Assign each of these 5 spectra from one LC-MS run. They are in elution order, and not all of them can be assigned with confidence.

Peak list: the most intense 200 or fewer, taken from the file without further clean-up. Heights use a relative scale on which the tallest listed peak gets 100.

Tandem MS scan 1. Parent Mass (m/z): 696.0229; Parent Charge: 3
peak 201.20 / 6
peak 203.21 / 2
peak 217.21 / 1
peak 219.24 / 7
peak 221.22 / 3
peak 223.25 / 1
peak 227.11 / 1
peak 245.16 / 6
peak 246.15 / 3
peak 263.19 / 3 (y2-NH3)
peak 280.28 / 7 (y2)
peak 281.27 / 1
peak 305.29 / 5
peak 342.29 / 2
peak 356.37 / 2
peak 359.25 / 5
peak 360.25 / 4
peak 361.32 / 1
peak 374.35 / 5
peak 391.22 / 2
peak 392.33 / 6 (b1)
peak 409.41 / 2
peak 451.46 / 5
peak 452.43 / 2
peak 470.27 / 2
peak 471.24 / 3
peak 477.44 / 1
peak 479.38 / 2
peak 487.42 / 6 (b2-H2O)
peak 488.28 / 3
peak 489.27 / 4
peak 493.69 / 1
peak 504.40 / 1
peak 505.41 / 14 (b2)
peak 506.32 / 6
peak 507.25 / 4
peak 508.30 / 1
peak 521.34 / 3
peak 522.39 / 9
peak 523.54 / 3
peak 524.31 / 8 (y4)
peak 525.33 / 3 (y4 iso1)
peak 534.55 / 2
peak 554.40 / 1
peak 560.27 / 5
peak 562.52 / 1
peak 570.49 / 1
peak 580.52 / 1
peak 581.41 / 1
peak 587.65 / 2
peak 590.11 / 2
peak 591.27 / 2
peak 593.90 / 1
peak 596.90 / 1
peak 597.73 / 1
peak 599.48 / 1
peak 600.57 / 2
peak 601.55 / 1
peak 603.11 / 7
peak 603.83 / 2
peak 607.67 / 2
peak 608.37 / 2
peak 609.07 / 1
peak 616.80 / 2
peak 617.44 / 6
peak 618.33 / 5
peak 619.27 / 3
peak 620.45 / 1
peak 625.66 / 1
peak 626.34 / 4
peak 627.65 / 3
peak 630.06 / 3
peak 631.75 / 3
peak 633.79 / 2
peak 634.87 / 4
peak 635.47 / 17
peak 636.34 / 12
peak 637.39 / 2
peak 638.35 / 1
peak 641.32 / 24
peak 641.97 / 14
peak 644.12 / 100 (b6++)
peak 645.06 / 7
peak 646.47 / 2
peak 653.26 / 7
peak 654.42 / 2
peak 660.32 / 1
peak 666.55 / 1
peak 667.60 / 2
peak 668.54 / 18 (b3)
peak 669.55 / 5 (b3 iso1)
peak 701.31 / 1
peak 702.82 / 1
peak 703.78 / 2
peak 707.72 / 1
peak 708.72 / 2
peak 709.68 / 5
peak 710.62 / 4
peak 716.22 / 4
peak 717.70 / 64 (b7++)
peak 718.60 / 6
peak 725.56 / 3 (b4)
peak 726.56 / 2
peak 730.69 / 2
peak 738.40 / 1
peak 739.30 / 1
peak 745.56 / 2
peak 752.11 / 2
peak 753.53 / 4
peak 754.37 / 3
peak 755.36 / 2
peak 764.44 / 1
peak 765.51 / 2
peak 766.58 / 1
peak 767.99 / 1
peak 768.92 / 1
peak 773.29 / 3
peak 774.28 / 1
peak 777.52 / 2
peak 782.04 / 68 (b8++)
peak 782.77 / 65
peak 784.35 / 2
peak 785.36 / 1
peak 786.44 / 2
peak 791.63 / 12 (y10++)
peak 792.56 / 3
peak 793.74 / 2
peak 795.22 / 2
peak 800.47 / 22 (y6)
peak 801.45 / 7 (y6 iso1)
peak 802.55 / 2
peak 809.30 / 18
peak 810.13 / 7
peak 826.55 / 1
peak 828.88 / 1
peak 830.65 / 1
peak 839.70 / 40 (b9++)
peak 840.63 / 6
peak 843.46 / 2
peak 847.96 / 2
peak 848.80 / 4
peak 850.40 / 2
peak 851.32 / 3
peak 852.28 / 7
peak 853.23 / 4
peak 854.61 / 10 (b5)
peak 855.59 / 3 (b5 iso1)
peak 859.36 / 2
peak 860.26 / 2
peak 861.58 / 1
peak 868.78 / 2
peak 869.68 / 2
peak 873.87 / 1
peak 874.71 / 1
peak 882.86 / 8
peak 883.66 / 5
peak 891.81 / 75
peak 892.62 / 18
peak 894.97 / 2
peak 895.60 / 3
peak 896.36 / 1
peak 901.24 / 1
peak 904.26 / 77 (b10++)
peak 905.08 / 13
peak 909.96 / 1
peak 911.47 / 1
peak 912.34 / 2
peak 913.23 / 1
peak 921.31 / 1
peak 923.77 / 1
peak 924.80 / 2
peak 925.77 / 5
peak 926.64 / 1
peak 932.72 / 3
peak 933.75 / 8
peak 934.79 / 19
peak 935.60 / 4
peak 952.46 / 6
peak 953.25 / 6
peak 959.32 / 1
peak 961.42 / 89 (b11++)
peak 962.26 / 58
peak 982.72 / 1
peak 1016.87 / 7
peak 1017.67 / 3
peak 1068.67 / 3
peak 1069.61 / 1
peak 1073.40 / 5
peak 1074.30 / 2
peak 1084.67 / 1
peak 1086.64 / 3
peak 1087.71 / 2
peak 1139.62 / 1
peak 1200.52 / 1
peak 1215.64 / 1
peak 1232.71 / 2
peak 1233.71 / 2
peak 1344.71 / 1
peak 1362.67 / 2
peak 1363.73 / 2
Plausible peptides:
  [+304.2054]-SIYGEK[+304.2054]FEDENF - 0.99
Theoretical neutral mass: 2085.0516 Da
Matched intensity: 42%
Bond coverage: 11 of 11
Neutral mass: 2085.047 Da
Stretches of unproven order: none

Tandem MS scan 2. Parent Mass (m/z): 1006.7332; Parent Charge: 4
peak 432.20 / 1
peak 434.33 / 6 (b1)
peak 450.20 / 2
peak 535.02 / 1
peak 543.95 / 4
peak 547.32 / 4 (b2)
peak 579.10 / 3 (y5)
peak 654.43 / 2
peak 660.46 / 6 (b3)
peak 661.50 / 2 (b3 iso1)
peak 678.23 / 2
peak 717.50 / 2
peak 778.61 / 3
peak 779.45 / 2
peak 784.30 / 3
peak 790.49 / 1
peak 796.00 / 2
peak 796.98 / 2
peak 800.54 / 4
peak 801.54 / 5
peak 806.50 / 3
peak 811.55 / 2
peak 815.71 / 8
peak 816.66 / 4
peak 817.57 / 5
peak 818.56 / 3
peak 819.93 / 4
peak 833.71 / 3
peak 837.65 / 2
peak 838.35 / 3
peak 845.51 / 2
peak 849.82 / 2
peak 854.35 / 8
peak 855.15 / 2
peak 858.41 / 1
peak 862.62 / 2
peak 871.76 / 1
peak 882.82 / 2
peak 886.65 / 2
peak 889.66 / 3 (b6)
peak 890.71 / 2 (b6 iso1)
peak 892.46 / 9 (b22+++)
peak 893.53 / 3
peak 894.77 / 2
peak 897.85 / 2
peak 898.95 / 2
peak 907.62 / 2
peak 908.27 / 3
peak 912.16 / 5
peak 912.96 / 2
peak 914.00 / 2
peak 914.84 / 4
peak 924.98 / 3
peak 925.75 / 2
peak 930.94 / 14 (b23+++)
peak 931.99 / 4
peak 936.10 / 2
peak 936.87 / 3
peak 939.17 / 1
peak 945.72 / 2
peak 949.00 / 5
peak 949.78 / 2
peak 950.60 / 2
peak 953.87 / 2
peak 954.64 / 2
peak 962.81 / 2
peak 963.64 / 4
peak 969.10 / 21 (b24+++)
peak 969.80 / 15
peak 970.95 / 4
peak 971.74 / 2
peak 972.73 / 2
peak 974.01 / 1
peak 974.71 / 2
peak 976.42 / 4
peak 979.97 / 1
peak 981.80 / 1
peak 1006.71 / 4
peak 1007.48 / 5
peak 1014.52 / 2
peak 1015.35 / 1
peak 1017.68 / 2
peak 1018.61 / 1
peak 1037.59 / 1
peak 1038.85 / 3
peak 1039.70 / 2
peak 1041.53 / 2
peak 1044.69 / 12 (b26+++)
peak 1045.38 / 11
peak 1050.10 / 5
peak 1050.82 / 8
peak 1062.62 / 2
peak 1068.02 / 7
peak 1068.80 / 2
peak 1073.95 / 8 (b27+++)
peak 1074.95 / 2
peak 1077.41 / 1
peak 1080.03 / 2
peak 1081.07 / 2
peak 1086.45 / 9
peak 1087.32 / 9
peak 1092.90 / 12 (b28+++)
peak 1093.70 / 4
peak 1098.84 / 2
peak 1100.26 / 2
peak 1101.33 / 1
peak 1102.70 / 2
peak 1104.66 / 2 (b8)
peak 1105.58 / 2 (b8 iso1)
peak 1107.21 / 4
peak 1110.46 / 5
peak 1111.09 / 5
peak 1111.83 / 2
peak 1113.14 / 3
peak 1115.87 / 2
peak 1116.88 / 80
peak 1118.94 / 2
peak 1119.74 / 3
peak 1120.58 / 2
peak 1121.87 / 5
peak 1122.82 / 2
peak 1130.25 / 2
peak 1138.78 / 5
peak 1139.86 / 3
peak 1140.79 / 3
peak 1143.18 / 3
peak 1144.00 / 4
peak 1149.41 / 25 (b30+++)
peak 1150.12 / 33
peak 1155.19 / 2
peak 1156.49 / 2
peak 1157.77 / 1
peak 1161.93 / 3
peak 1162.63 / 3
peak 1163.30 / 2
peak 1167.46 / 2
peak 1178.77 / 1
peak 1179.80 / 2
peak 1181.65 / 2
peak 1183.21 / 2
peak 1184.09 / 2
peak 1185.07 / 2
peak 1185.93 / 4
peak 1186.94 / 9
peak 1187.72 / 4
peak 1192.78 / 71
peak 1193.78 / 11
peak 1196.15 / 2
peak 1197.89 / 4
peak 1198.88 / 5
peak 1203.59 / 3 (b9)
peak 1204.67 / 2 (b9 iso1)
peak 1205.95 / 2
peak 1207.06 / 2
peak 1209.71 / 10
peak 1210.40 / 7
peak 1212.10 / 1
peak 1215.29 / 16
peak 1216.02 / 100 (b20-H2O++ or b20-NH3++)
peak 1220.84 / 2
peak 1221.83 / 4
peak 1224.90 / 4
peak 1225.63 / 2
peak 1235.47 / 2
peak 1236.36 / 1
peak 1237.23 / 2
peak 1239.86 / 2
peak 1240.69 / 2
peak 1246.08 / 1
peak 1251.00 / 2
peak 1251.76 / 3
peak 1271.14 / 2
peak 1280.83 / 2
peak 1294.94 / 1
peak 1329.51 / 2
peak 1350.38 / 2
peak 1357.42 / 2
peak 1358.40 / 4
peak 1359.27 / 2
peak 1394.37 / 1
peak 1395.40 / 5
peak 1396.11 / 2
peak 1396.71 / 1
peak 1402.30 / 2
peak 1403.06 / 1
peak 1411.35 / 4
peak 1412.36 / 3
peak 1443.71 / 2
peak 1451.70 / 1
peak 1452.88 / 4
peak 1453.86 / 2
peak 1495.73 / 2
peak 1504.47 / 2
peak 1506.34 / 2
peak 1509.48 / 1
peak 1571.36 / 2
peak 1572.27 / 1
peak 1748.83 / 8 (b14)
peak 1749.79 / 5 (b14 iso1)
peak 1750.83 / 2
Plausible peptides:
  [+304.2054]-EILGTAQSVGC[+57.0215]NVDGRHPHDIIDDINSGAVEC[+57.0215]P[+15.9949]AS - 0.65
Neutral mass: 4022.904 Da

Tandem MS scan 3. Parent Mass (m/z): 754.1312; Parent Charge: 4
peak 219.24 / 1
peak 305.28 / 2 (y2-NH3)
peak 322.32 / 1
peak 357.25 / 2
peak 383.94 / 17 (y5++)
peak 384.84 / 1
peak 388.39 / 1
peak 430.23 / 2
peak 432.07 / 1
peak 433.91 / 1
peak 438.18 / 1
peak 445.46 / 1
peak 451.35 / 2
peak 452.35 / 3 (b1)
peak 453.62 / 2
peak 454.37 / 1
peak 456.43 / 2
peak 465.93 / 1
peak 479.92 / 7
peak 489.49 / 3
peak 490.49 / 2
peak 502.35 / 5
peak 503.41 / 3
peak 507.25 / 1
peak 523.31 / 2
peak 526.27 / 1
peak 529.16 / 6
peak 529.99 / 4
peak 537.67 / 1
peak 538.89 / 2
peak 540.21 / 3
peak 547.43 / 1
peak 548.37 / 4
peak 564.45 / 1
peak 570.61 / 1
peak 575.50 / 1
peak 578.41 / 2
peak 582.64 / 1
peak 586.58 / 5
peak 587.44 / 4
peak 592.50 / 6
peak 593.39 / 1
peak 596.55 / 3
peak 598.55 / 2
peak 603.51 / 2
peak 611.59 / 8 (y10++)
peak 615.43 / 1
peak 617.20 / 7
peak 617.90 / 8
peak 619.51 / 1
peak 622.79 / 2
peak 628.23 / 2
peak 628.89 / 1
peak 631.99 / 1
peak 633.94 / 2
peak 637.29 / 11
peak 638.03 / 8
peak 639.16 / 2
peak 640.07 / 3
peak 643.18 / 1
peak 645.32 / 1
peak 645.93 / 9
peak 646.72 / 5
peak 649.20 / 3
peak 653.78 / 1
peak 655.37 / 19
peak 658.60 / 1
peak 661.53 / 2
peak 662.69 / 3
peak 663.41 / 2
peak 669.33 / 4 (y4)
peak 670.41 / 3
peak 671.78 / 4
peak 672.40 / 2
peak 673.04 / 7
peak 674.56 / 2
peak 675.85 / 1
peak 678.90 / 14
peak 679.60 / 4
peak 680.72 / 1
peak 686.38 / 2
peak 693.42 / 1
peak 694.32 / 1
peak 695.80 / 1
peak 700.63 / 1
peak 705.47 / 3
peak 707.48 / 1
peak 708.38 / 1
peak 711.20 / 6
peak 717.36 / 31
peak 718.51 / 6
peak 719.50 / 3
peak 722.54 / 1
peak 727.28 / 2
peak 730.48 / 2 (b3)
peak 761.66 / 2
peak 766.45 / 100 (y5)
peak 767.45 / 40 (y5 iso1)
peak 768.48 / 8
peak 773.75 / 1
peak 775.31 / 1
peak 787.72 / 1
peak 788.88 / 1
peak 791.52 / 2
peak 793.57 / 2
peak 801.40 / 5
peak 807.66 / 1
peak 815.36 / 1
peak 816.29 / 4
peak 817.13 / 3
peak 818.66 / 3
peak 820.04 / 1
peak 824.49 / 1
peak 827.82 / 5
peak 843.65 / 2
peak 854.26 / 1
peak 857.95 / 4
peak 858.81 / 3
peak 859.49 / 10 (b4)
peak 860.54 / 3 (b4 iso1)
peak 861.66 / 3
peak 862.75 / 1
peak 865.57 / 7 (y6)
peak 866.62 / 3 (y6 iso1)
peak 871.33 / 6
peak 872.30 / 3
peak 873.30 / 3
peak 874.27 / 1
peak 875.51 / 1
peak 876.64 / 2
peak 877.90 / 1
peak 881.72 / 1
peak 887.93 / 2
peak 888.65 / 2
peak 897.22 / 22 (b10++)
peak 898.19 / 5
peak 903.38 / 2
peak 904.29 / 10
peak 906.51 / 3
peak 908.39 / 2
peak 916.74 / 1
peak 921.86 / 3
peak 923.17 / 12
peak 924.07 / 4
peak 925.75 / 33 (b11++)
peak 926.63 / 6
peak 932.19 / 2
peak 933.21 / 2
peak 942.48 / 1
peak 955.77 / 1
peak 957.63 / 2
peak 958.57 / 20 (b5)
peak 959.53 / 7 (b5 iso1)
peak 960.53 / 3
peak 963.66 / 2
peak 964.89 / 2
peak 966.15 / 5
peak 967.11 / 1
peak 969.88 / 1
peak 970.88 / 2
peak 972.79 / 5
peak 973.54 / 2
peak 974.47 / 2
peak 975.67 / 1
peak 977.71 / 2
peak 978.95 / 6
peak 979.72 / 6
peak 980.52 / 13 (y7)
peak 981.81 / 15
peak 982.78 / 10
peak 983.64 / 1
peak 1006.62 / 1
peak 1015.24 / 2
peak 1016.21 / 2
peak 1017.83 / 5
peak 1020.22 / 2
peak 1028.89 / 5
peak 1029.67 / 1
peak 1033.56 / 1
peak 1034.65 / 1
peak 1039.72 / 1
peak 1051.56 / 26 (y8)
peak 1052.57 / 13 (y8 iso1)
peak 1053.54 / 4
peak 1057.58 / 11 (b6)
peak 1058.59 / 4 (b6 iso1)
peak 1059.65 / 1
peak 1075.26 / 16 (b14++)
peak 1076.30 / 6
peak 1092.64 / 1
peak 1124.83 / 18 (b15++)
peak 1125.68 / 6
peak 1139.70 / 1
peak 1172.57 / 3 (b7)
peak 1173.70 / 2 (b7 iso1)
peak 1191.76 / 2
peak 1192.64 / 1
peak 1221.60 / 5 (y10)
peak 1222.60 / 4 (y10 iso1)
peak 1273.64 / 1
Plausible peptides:
  [+304.2054]-M[+15.9949]YDEVVDTSK[+304.2054]GIADVPEW[+31.9898]FR - 0.85
Theoretical neutral mass: 3012.5000 Da
Matched intensity: 43%
Bond coverage: 13 of 19
Neutral mass: 3012.496 Da
Stretches of unproven order: Y2-D3, T8-K10, E17-R20

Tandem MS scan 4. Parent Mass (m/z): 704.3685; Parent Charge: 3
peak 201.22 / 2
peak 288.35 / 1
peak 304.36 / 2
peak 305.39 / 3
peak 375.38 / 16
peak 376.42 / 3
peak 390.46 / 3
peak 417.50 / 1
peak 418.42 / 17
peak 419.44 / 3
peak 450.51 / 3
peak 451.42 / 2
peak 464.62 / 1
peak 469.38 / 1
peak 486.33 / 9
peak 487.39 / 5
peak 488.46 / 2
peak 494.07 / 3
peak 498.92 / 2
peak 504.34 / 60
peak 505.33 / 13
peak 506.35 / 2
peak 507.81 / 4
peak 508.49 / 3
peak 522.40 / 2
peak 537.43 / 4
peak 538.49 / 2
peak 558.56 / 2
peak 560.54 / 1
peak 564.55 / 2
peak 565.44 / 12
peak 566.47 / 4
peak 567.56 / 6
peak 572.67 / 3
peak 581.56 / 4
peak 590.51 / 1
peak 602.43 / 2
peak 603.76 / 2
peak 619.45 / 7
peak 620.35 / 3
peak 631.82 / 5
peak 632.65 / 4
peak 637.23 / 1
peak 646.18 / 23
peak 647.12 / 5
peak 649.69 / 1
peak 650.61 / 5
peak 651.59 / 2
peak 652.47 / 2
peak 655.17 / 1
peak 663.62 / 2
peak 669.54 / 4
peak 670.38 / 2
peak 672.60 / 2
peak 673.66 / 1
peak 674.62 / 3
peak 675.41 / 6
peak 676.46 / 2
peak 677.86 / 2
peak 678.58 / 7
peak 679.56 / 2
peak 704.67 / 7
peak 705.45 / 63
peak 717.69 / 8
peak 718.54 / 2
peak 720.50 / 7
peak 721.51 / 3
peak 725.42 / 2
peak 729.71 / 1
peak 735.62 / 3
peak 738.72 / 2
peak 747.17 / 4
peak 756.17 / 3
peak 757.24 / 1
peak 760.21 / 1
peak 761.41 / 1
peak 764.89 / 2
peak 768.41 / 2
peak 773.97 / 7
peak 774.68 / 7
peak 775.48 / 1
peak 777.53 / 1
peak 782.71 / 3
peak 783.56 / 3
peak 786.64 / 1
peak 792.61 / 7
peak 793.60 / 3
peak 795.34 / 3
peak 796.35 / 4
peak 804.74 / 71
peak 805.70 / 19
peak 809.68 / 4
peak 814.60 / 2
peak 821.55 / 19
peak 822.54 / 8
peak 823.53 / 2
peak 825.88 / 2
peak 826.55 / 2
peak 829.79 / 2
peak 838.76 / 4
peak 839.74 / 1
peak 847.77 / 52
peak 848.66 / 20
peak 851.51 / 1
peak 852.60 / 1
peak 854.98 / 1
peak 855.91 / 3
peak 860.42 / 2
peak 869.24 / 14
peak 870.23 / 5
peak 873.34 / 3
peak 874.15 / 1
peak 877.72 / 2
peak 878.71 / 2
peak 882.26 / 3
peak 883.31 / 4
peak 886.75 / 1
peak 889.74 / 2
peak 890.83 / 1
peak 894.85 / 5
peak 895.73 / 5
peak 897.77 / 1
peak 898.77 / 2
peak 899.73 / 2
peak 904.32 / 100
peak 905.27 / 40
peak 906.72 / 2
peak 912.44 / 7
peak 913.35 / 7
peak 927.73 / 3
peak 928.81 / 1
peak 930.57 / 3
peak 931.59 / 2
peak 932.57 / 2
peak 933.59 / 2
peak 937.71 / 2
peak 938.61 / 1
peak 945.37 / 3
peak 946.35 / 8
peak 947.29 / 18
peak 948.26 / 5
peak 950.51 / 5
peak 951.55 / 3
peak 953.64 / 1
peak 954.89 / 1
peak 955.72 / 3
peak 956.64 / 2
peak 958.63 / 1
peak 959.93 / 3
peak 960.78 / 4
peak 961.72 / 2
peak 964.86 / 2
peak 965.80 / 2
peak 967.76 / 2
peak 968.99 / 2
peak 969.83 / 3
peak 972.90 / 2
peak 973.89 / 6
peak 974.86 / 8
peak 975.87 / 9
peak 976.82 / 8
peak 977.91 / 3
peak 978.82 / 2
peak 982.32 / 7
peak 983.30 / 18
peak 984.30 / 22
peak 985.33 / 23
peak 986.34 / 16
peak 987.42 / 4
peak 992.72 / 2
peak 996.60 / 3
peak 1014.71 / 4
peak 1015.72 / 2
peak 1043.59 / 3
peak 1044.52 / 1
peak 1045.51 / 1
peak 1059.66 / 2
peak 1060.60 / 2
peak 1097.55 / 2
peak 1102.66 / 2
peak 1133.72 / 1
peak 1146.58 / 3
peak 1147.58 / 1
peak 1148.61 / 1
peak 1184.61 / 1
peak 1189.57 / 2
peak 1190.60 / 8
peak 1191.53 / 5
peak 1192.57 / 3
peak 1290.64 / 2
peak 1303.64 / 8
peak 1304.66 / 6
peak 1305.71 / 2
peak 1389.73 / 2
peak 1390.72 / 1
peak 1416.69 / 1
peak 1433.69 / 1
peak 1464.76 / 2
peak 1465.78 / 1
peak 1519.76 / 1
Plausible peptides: no confident match
Neutral mass: 2110.084 Da

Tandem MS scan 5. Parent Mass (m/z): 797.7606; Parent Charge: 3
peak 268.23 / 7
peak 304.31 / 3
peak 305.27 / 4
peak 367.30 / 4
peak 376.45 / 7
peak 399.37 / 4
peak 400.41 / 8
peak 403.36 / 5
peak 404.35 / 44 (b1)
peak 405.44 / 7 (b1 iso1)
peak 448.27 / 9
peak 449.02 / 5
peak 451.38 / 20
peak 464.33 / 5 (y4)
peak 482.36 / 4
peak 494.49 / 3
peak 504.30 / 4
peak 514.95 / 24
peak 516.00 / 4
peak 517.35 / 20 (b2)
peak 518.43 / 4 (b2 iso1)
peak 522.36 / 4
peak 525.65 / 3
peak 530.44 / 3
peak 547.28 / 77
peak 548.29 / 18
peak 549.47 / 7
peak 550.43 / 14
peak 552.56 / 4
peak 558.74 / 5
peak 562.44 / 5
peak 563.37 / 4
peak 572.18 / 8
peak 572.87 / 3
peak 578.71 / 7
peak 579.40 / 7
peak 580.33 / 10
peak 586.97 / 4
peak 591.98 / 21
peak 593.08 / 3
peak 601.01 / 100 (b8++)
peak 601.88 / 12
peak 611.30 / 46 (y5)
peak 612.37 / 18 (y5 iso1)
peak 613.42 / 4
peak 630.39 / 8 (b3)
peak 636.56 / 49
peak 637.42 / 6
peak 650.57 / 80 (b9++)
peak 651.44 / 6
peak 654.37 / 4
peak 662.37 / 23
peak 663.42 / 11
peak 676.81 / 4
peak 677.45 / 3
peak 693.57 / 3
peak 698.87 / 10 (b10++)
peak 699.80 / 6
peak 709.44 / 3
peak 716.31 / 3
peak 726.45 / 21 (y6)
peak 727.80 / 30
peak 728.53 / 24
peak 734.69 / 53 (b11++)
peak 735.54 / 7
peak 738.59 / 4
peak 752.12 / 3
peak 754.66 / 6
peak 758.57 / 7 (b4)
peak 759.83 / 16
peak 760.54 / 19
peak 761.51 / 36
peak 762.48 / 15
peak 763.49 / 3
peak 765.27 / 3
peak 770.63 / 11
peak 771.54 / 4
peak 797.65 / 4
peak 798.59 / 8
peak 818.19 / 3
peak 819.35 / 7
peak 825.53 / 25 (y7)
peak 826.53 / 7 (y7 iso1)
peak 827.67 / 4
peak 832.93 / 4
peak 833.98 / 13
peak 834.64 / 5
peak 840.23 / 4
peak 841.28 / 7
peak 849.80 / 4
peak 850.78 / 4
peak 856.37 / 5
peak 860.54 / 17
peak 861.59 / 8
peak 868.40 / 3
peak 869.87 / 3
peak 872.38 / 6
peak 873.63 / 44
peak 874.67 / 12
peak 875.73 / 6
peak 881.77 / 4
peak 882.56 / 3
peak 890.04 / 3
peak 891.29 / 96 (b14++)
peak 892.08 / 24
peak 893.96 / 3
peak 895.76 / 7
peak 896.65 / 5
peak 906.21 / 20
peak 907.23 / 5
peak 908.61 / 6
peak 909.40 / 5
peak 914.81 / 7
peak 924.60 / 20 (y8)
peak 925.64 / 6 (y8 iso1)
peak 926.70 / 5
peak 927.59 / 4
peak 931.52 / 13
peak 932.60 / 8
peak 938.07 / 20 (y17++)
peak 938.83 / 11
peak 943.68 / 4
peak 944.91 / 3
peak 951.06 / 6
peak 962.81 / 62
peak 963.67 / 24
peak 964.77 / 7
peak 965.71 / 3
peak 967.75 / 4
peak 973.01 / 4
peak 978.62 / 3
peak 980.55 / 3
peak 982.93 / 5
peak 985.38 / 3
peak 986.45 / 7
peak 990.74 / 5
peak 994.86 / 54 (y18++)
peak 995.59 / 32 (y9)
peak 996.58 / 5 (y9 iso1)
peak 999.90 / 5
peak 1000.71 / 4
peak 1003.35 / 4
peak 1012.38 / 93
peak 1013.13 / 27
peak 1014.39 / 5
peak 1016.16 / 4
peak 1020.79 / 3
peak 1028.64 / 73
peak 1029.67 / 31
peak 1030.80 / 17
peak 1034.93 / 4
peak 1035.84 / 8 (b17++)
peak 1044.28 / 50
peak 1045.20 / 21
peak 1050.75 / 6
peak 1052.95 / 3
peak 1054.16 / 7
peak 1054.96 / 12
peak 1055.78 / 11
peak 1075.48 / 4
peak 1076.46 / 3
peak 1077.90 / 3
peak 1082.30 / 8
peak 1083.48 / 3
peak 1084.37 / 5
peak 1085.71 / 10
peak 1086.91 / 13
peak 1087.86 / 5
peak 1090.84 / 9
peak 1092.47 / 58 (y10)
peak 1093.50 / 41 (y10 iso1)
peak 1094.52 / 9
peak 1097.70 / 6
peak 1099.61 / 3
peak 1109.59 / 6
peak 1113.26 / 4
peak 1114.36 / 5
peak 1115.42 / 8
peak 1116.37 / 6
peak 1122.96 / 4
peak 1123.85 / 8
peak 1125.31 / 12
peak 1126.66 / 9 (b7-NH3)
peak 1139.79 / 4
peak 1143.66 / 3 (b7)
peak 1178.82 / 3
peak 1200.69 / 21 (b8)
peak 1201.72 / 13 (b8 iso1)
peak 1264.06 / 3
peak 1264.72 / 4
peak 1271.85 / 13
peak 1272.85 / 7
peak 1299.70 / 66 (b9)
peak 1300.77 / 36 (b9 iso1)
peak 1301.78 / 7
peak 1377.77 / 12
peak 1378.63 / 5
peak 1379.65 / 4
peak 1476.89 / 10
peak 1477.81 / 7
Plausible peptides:
  [+304.2054]-VILQDFTGVPAVVDFAAM[+15.9949]R with a sodium ion in place of a proton (+21.982 Da); the site is not settled - 0.90
Neutral mass: 2390.260 Da

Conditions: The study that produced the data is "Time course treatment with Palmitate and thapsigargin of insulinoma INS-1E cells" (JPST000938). Origin (species): Rattus rattus. Recorded for this sample: material: INS-1E insulinoma cells; strain: INS-1E. Digestion was done with trypsin. Instrument: LTQ Orbitrap Velos (fragmentation by CID). Expect fragment mass errors of up to 0.5 m/z.